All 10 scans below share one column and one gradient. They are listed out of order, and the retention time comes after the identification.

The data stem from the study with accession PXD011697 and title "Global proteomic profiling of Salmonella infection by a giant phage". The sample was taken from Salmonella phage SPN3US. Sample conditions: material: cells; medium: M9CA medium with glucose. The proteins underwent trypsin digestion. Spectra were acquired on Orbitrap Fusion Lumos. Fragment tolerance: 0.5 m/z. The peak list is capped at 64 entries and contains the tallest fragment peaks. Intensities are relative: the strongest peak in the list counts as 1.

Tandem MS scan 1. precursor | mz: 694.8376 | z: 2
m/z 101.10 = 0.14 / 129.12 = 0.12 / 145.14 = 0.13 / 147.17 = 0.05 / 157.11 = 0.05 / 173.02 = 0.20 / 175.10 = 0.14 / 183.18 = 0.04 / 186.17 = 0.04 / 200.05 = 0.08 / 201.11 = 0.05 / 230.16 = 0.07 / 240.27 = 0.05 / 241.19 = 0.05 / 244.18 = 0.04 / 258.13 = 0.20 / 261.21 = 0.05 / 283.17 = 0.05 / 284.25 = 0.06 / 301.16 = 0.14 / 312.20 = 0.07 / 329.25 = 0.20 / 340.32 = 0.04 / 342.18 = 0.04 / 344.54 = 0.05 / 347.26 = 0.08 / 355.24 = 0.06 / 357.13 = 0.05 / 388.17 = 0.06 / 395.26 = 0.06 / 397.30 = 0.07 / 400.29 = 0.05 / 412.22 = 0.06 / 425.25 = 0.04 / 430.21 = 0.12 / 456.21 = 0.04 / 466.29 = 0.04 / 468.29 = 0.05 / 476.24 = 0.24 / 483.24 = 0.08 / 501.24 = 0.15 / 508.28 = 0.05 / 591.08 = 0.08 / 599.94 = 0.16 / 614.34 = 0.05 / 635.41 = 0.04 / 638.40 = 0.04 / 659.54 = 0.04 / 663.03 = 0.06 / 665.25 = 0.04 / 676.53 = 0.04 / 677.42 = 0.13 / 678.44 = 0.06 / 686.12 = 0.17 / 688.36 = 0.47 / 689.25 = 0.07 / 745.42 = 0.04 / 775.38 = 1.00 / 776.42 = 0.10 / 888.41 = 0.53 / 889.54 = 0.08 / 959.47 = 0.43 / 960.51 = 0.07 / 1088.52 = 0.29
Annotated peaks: a2 at 145.14 | y1-H2O at 157.11 | b2 at 173.02 | y1 at 175.10 | b3-H2O at 283.17 | b3-NH3 at 284.25 | b3 at 301.16 | y3-H2O at 329.25 | y3 at 347.26 | y7^2 at 388.17 | b4-H2O at 412.22 | b4 at 430.21 | y4 at 476.24 | b5-H2O at 483.24 | b5 at 501.24 | y5 at 591.08 | y11-H2O^2 at 599.94 | b6 at 614.34 | prec-H2O^2 at 686.12 | y6 at 688.36 | y6 iso1 at 689.25 | y7 at 775.38 | y7 iso1 at 776.42 | y8 at 888.41 | y8 iso1 at 889.54 | y9 at 959.47 | y9 iso1 at 960.51 | y10 at 1088.52
Sequence: TAQEAISPDETAR
Certainty: almost certain, 99%
Other contenders: -
tR = 37.3 min

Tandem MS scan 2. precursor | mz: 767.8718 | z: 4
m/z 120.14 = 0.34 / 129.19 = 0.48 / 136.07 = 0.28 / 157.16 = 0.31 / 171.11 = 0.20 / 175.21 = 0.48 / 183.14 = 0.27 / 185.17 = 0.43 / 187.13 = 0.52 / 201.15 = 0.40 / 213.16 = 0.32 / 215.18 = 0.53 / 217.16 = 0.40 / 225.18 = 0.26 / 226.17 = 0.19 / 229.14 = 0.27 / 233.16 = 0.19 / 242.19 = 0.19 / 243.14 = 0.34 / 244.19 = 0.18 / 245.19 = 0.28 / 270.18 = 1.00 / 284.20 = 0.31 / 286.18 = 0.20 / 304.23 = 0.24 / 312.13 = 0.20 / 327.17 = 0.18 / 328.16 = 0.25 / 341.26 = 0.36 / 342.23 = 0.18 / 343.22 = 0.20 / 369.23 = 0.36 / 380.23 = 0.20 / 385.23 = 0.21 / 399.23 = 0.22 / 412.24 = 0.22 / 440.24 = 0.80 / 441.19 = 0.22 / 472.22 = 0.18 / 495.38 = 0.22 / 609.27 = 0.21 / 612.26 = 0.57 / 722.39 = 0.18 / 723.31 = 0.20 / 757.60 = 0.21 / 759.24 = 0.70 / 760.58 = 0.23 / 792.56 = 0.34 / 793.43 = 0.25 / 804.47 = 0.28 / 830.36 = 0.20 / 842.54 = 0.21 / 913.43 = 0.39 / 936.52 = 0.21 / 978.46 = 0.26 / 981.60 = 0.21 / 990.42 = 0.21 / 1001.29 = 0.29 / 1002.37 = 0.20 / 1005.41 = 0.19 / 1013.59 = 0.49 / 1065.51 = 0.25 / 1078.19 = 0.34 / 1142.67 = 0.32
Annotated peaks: imm. F at 120.14 | a2 at 129.19 | b2 or y1-H2O at 157.16 | y1 at 175.21 | y3^2 or b4^2 at 185.17 | a3 at 242.19 | b3 at 270.18 | y2 at 312.13 | y3 or b4 at 369.23 | y7^2 at 380.23 | a5 at 412.24 | y4 or b5 at 440.24 | y6 at 612.26 | y7 at 759.24 | y8 at 830.36 | y16^2 at 842.54 | y18^2 at 913.43 | y20^2 at 1013.59 | y21^2 at 1078.19 | y22^2 at 1142.67
Sequence: GVIVAMTLEEAEAAVHDM[Oxidation]LAGNAFGDAGHR
Certainty: almost certain, 98%
Other contenders: -
tR = 100.7 min

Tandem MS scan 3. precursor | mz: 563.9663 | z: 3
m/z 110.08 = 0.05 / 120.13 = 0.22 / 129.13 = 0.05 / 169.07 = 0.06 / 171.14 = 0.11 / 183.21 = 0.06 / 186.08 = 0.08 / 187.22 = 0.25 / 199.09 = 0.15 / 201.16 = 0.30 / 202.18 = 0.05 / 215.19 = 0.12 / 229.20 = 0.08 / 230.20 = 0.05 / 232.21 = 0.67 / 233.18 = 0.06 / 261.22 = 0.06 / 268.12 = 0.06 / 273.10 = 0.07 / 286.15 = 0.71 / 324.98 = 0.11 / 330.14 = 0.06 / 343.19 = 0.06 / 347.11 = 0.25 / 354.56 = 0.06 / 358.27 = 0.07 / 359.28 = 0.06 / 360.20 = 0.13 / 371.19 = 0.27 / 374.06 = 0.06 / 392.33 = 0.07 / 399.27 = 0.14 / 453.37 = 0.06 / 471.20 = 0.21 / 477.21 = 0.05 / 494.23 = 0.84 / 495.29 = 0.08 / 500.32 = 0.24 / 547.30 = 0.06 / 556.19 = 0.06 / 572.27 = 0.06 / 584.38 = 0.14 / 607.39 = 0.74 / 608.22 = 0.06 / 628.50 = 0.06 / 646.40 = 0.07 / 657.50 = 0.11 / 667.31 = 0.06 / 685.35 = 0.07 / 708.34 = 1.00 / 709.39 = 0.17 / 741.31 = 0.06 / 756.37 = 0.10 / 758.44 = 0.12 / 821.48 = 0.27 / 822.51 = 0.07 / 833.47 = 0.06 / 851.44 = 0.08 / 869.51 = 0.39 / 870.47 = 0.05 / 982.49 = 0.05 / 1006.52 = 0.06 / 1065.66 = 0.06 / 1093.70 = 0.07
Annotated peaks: imm. F at 120.13 | b2 at 171.14 | y2-NH3 at 215.19 | y2 at 232.21 | b3-H2O at 268.12 | b3 at 286.15 | y3-NH3 at 330.14 | y3 at 347.11 | b8^2 at 371.19 | b4 at 399.27 | y4-NH3 at 477.21 | y4 at 494.23 | y4 iso1 at 495.29 | y10^2 at 547.30 | y5 at 607.39 | y5 iso1 at 608.22 | y12^2 at 646.40 | y6 at 708.34 | y6 iso1 at 709.39 | b8 at 741.31 | b15^2 at 758.44 | y7 at 821.48 | y7 iso1 at 822.51 | b9-H2O at 851.44 | b9 at 869.51 | b9 iso1 at 870.47 | b10 at 982.49 | y9 at 1006.52 | b11-H2O at 1065.66 | y10 at 1093.70
Sequence: LGDLPTSGQITLFDGR
Certainty: almost certain, 99%
Other contenders: -
tR = 79.7 min

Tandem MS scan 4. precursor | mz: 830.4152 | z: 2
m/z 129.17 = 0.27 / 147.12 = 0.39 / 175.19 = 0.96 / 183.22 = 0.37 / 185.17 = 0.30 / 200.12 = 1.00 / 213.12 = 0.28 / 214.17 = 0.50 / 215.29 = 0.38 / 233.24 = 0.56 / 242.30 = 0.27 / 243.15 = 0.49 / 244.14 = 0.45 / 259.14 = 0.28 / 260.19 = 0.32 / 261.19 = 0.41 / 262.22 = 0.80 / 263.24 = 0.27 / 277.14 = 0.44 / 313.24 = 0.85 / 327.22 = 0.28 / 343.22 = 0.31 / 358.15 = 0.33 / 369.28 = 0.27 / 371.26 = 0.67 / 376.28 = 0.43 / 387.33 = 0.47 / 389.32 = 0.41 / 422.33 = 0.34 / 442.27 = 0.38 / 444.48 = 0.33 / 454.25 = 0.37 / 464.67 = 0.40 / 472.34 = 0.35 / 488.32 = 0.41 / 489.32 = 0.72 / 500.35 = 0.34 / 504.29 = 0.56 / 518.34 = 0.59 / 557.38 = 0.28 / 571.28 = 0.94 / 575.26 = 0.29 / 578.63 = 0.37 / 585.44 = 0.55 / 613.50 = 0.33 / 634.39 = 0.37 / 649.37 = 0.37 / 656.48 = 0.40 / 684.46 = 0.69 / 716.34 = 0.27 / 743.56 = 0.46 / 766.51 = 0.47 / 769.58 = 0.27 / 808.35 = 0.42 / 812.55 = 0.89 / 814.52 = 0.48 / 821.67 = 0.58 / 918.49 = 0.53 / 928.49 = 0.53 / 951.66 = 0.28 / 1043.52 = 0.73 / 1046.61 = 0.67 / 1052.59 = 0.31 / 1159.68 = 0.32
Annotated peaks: y1 at 175.19 | b2 at 200.12 | b3 at 313.24 | y3-H2O at 369.28 | y3 at 387.33 | y4 at 488.32 | y6 at 716.34 | prec-H2O^2 at 821.67 | y8 at 918.49 | y9 at 1046.61 | y10 at 1159.68
Sequence: AQLSTIQSDEVTPDR
Certainty: almost certain, 99%
Other contenders: -
tR = 53.2 min

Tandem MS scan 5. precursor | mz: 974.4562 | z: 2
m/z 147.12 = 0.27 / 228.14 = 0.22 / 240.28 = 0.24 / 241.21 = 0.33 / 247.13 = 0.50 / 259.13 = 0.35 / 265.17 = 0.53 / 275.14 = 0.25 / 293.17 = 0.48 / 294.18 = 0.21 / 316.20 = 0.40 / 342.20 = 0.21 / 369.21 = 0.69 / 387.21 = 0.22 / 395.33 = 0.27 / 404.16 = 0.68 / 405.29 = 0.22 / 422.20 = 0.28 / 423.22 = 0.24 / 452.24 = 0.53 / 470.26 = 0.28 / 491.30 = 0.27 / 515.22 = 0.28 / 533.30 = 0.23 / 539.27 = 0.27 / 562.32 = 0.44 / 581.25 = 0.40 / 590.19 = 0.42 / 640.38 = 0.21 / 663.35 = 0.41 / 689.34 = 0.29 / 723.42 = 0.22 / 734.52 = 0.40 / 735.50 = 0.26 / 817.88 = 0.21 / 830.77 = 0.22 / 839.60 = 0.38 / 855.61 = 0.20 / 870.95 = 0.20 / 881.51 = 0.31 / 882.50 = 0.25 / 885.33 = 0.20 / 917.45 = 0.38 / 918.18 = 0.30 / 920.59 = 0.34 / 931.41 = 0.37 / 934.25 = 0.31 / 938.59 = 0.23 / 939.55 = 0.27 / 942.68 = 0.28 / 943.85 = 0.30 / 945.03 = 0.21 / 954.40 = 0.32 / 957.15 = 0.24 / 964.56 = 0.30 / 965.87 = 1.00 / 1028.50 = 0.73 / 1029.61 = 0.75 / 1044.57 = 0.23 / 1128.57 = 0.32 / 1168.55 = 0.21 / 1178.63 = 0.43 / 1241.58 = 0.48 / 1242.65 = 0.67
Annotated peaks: y1 at 147.12 | y2-H2O at 228.14 | a2 at 265.17 | b2-H2O at 275.14 | b2 at 293.17 | y4-NH3 at 387.21 | y4 or b3-H2O at 404.16 | b3 at 422.20 | y5 at 491.30 | y10^2 at 515.22 | b4-H2O at 533.30 | y6 at 562.32 | b5-H2O at 590.19 | y7 at 663.35 | b6-H2O at 689.34 | y8 at 734.52 | y9 at 881.51 | y10 at 1028.50 | y12 at 1241.58
Sequence: EYEEGVNVFM[Oxidation]ATASGTVK
Certainty: almost certain, 99%
Other contenders: -
tR = 69.9 min

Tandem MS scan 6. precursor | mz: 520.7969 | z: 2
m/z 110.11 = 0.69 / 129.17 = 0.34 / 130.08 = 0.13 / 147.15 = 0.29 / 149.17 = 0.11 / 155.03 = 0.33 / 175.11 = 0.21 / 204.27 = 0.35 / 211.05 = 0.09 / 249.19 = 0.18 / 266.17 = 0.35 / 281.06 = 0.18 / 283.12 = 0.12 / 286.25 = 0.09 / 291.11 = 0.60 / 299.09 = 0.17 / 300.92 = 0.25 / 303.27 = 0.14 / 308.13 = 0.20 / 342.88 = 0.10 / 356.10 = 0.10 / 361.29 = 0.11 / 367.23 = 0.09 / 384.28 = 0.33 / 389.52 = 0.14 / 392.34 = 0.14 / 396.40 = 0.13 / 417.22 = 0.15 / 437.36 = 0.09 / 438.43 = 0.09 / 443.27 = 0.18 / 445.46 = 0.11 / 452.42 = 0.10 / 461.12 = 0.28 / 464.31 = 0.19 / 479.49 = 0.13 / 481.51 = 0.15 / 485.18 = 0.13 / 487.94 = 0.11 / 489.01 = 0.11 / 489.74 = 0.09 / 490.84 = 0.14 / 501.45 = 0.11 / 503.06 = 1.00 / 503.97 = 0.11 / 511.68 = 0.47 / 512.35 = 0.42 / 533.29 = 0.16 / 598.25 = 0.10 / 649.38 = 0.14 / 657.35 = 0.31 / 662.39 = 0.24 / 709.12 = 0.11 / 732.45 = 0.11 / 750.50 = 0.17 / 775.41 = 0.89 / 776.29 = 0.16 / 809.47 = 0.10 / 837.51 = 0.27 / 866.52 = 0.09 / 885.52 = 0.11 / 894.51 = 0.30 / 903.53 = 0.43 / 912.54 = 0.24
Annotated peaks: y1-H2O at 129.17 | y1 at 147.15 | y2 at 204.27 | b2-NH3 at 211.05 | y3 at 291.11 | b3-NH3 at 367.23 | b3 at 384.28 | y4 at 392.34 | b4-NH3 at 464.31 | prec-H2O^2 at 511.68 | b6 at 649.38 | y7 at 657.35 | b7-H2O at 732.45 | b7 at 750.50 | b8 at 837.51 | a9 at 866.52 | b9 at 894.51
Sequence: LNRPPATSGK
Certainty: almost certain, 99%
Other contenders: -
tR = 33.1 min

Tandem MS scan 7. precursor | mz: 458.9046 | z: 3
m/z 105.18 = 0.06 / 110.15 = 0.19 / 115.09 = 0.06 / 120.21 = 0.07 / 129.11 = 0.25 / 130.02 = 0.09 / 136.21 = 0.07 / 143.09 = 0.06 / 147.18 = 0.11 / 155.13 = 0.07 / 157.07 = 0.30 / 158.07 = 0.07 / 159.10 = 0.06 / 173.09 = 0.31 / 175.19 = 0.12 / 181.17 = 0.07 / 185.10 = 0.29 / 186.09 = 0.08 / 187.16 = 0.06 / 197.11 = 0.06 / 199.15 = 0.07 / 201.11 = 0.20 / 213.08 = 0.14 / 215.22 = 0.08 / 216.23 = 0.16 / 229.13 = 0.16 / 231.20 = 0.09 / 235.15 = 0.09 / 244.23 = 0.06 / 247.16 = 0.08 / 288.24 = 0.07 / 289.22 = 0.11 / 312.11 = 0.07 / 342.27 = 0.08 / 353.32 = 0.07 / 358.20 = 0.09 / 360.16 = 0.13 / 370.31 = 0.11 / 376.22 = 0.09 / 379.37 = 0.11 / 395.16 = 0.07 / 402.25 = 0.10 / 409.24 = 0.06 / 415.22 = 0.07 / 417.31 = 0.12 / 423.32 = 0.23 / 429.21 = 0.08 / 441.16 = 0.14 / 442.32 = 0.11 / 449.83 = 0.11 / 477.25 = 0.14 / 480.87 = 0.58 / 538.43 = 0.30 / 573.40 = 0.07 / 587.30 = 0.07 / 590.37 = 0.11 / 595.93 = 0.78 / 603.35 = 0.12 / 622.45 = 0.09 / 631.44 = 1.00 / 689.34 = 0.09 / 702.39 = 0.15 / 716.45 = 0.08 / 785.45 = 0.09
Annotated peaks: a2 or y1-H2O at 157.07 | y1 at 175.19 | b2 at 185.10 | y2-NH3 at 215.22 | y3 at 289.22 | y4-H2O at 358.20 | y4 at 376.22 | b4 at 415.22 | y8^2 at 423.32 | b8^2 at 449.83 | y5 at 477.25 | y9^2 at 480.87 | y10^2 at 538.43 | y6 at 590.37 | y11^2 at 595.93 | y12^2 at 631.44 | y7 at 689.34 | b7 at 785.45
Sequence: LADDDRVLTSGGR
Certainty: almost certain, 99%
Other contenders: -
tR = 45.0 min

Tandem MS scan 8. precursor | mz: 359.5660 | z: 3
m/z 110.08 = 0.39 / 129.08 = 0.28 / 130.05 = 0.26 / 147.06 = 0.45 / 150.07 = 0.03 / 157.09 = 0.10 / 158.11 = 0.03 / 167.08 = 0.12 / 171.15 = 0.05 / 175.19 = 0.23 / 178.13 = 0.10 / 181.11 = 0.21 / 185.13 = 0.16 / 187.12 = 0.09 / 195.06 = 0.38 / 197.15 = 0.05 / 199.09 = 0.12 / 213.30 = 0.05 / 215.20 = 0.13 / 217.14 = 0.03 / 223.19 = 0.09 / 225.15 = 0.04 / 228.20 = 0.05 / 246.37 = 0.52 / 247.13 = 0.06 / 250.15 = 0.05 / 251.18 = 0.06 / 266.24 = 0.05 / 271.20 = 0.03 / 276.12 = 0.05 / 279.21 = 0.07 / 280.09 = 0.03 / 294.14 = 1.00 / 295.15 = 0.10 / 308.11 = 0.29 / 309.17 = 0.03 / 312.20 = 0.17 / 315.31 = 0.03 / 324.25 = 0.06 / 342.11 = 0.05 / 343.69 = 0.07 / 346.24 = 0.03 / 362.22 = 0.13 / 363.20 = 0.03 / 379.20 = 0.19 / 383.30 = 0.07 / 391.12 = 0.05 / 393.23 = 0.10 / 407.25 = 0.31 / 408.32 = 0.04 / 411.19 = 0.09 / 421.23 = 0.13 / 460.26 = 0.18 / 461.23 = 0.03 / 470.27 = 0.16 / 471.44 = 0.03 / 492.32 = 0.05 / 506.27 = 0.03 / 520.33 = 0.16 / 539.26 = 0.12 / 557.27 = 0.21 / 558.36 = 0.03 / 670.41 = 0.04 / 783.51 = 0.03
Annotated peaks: imm. H at 110.08 | a2 or y1-H2O at 129.08 | y1 at 147.06 | b2 at 157.09 | y2-H2O at 228.20 | a3 at 266.24 | b3-H2O at 276.12 | y5^2 at 279.21 | b3 at 294.14 | a4 at 379.20 | b4 at 407.25 | b4 iso1 at 408.32 | y4 at 460.26 | y4 iso1 at 461.23 | b5 at 520.33 | y5 at 557.27 | y5 iso1 at 558.36 | y6 at 670.41 | y7 at 783.51
Sequence: VGHILPTLVK
Certainty: almost certain, 99%
Other contenders: -
tR = 48.4 min

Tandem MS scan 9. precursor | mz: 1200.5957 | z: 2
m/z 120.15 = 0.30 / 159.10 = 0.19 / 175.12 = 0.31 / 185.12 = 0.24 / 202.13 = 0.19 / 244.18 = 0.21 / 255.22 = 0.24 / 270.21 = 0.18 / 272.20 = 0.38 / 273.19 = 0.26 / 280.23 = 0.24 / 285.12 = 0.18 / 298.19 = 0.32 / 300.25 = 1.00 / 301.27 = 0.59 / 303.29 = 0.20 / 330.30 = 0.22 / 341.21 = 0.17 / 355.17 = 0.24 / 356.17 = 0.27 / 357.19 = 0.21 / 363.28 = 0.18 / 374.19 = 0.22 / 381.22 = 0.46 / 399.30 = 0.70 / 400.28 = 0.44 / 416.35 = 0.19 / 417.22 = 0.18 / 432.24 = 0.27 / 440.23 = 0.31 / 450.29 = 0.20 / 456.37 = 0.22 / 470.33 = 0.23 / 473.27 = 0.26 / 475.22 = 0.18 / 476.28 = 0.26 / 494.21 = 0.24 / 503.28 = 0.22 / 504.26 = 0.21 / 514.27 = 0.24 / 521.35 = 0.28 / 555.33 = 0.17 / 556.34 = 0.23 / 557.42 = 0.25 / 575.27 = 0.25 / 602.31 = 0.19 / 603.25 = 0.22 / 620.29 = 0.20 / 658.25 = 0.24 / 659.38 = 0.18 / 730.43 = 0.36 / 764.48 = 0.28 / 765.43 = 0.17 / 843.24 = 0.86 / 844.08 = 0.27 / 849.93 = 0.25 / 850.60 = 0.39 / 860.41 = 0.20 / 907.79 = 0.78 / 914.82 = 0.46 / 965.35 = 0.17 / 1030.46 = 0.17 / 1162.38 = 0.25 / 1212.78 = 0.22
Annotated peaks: imm. W at 159.10 | y1 at 175.12 | a2 at 272.20 | b2 at 300.25 | y2 at 303.29 | b3-H2O at 381.22 | b3 at 399.30 | y3 at 416.35 | b4 at 470.33 | b5 at 557.42 | b6 or y5 at 658.25 | y7 at 860.41 | y9 at 1030.46
Sequence: LWVASTDYTGEM[Oxidation]AVSDEILKR
Certainty: almost certain, 99%
Other contenders: -
tR = 78.1 min

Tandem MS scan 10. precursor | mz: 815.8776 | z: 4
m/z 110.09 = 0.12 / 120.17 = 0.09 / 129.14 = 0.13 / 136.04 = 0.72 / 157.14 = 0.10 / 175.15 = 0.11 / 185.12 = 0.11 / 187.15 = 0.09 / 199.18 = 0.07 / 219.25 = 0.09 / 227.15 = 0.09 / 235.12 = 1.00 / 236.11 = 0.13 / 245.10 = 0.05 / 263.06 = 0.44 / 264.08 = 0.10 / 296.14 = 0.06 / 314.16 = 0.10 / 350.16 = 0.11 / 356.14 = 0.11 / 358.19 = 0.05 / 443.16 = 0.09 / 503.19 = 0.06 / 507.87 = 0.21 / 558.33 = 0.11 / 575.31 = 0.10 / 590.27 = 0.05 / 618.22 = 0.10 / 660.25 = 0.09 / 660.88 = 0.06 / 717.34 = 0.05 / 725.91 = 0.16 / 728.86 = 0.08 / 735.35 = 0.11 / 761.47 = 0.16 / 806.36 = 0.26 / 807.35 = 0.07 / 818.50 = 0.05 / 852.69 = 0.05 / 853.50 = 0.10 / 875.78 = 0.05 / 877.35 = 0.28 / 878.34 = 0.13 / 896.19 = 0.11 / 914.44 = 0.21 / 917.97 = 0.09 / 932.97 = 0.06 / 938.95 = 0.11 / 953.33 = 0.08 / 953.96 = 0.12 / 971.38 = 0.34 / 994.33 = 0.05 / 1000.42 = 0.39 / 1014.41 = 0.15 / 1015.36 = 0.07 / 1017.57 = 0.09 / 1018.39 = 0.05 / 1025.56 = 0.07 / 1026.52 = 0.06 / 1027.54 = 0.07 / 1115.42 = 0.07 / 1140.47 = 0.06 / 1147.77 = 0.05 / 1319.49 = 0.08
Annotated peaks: imm. H at 110.09 | imm. F at 120.17 | imm. Y at 136.04 | y1-H2O at 157.14 | y1 at 175.15 | a2 at 235.12 | b2-H2O at 245.10 | b2 at 263.06 | b3 at 350.16 | y9^2 or y14^3 at 507.87 | y5 at 575.31 | y12^2 at 660.25 | y6-H2O at 717.34 | y13^2 at 725.91 | y6 at 735.35 | y14^2 at 761.47 | y7 at 806.36 | y7 iso1 at 807.35 | y23^3 at 852.69 | y16^2 at 853.50 | y8 at 877.35 | y8 iso1 at 878.34 | b24^3 or y24^3 at 896.19 | y17^2 at 917.97 | y25^3 at 938.95 | y18^2 at 953.33 | b17^2 or y26^3 at 971.38 | b18^2 or y27^3 at 1000.42 | y9 at 1014.41 | y9 iso1 at 1015.36 | y19^2 at 1017.57 | y21^2 at 1147.77 | y12 at 1319.49
Sequence: YVSPEEFDEMKAEALAMGFTHAAC[Carbamidomethyl]GPFVR
Certainty: almost certain, 99%
Other contenders: -
tR = 91.1 min